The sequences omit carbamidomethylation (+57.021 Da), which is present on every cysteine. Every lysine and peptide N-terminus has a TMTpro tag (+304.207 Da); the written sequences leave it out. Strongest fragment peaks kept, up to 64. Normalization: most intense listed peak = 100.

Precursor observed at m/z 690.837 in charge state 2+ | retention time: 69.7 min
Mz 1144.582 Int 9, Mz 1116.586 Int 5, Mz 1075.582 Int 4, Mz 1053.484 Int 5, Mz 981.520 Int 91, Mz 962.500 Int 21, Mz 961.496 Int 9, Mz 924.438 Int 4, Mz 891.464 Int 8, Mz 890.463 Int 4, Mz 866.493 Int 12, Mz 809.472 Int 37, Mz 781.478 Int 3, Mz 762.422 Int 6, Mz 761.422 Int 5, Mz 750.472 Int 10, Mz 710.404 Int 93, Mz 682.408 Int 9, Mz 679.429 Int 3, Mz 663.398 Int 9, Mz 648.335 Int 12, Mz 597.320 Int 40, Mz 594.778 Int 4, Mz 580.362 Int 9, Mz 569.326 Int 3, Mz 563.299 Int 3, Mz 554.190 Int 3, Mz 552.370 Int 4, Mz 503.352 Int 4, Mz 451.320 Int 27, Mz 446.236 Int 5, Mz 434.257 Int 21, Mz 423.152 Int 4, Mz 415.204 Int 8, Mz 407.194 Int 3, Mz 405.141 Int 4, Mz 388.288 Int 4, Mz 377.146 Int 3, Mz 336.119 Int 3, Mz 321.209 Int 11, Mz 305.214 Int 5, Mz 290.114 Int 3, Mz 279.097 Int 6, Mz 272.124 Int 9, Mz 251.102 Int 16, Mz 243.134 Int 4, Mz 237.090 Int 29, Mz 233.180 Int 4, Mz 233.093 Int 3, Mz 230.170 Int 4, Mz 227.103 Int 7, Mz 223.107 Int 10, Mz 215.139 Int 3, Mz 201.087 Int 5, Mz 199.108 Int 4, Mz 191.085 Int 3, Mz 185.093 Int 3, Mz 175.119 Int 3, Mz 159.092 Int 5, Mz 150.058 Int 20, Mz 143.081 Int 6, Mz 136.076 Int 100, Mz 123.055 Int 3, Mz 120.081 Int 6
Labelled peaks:
y1 +M 150.06
y2 +S 237.09
b1 +E 434.26
b2 +Y 597.32
b3 +L 710.40
b4 +V 809.47
b5 +G 866.49
b6 +D 981.52
b7 +Y 1144.58
y5-18 554.19
a2 569.33
a3 682.41
a4 781.48
a7 1116.59
YS-28 internal 223.11
YS-18 internal 233.09
YS internal 251.10
VGD internal 272.12
DY internal 279.10
GDY internal 336.12
GDYS internal 423.15
immonium Y 136.08
cleaved tag 305.21
Rank 1: EYLVGDYSM
Estimated confidence: very strong
Mods: only the fixed ones
Elemental formula: C56[13C]7H94N10[15N]2O20S
Bonds covered: 8 of 8
Protein match: Brefeldin A-inhibited guanine nucleotide-exchange protein 3 (Arfgef3, Q3UGY8)
Protein positions: 1311-1319
Organism: Mus musculus
Specificity: one end was not made by the enzyme
Order taken from the database: none

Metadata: Sample origin: Mus musculus. Experimental condition: extract: streptavidin-enriched biotinylated proteins; fraction: fraction 3. Protein cleavage by trypsin. Fragmentation: HCD.